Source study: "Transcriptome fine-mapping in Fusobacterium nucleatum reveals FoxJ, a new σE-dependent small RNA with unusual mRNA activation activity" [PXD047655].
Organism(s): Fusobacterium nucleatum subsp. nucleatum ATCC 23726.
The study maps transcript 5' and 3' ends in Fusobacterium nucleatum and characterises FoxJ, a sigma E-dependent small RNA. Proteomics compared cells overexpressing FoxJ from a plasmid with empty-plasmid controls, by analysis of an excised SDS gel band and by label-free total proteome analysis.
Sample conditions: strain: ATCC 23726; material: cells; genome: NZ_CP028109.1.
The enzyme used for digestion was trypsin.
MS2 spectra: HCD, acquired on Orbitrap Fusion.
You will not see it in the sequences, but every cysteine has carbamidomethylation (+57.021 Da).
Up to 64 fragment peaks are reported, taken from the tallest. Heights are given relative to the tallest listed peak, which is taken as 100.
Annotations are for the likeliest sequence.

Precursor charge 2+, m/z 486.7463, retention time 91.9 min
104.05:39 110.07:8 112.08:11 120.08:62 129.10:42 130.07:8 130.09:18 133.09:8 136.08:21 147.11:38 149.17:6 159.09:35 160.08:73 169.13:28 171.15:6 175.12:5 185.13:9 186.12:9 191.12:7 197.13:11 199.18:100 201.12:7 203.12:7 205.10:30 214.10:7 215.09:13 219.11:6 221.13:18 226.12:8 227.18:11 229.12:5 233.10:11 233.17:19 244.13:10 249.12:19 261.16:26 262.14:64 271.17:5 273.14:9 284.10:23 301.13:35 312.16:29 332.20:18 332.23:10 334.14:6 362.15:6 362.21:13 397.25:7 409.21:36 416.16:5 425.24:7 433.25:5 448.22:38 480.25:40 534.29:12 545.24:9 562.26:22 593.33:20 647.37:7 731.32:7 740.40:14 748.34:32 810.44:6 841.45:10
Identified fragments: {"262.14": "y2", "120.08": "imm. F", "129.10": "y1-H2O", "480.25": "y4", "104.05": "imm. M", "147.11": "y1", "409.21": "y3", "205.10": "a2", "593.33": "y5", "130.09": "y1-NH3", "332.20": "int(FLA)", "740.40": "y6", "215.09": "b2-H2O", "362.21": "int(TFL)", "233.10": "b2", "841.45": "y7", "244.13": "y2-H2O", "362.15": "b3-H2O", "334.14": "int(AFD)", "433.25": "int(TFLA)"}
Proposed sequence: MTFLAFDK
Match confidence: 0.99
Precursor error: -0.6 ppm; Explained intensity: 40%; Backbone bonds with an ion: 7 of 7; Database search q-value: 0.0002; Protein: UDP-N-acetylglucosamine--N-acetylmuramyl-(pentapeptide) pyrophosphoryl-undecaprenol N-acetylglucosamine transferase (murG, Q8R5N5); Taxon: Fusobacterium nucleatum; Neutral mass: 971.478 Da; Order not fixed by the main ion series: none
Likely co-fragmented peptide: LLPVDIYLSDGKK/3 at m/z 487.62, with b2 227.18, y3 332.23, y5 534.29, y6 647.37, y7 810.44